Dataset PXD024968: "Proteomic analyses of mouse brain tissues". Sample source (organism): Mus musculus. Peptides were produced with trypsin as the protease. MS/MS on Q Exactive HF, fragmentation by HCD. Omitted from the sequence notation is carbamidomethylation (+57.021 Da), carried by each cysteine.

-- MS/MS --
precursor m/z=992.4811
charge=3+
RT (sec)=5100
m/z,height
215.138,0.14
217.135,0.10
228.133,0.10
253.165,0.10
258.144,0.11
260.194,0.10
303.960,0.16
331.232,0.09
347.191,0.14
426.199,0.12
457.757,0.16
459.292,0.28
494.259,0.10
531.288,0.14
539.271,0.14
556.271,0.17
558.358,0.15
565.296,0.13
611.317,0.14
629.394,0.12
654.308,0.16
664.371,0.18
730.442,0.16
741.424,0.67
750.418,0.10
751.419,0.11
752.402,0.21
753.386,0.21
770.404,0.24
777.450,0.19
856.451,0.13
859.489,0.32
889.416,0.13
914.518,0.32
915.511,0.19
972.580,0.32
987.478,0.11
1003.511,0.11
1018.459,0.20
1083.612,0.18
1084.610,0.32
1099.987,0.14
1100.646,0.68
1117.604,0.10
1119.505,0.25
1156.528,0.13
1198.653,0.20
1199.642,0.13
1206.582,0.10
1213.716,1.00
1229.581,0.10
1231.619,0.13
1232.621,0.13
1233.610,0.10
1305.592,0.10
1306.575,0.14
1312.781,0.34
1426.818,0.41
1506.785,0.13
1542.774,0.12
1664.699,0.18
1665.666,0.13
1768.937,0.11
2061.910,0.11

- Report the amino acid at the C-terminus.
  Lysine, i.e. K.

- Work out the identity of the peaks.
  347.191 y3 | 494.259 y4 | 565.296 y5 | 664.371 y6 | 777.450 y7 | 914.518 y8 | 457.757 y8++ | 1084.610 y10 | 1198.653 y11 | 611.317 b5 | 889.416 b7 | 1018.459 b8 | 1119.505 b9 | 1305.592 b10 | 1664.699 b13 | 2061.910 b17 | 1099.987 b18++ | 1156.528 b19++ | 258.144 y2-H2O | 253.165 b2-NH3

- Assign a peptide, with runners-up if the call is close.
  {"LRPEDMFETWEDDLNGIHIVAFAEK": "high, 99%"}